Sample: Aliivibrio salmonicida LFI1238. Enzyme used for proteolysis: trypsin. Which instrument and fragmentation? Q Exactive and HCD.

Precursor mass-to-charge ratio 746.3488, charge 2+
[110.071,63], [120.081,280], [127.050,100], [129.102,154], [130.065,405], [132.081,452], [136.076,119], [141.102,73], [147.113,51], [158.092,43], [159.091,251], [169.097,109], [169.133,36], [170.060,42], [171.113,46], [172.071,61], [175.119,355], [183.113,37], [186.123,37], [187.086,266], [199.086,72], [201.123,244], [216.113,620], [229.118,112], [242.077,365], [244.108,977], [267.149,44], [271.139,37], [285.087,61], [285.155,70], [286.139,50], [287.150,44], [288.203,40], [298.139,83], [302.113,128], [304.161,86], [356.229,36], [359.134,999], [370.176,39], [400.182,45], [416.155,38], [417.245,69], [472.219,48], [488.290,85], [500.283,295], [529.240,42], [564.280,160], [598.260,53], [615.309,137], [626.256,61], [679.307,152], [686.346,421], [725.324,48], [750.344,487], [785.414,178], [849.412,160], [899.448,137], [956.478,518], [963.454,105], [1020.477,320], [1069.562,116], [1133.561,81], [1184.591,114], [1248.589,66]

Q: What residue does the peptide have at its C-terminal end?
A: Arginine, written R.

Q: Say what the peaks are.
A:
m/z 158.09: y1-17
m/z 159.09: imm(W)
m/z 171.11: int LG
m/z 172.07: int GN
m/z 175.12: y1
m/z 201.12: int DL-28
m/z 216.11: a2
m/z 229.12: int DL
m/z 244.11: b2
m/z 271.14: int GNV
m/z 285.16: int LGN
m/z 286.14: int DLG
m/z 302.11: int WD
m/z 304.16: y2
m/z 359.13: b3
m/z 400.18: int DLGN
m/z 417.25: y3
m/z 472.22: b4
m/z 500.28: y4-64
m/z 529.24: b5
m/z 564.28: y4
m/z 615.31: y5-64
m/z 626.26: b6-17
m/z 679.31: y5
m/z 686.35: y6-64
m/z 725.32: b7-17
m/z 750.34: y6
m/z 785.41: y7-64
m/z 849.41: y7
m/z 956.48: y9-64
m/z 963.45: y8
m/z 1020.48: y9
m/z 1069.56: y10-64
m/z 1133.56: y10
m/z 1184.59: y11-64
m/z 1248.59: y11

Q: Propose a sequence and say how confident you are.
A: GWDLGNVADM(ox)LER (99%)

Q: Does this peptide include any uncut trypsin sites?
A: Missed cleavages: none.

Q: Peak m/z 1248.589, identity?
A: The m/z 1248.589 peak is y11, meaning the last 11 residues (DLGNVADMLER), charge 1+.

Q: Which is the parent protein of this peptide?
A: DNA gyrase subunit A (gyrA, B6EN41), residues 419 to 431.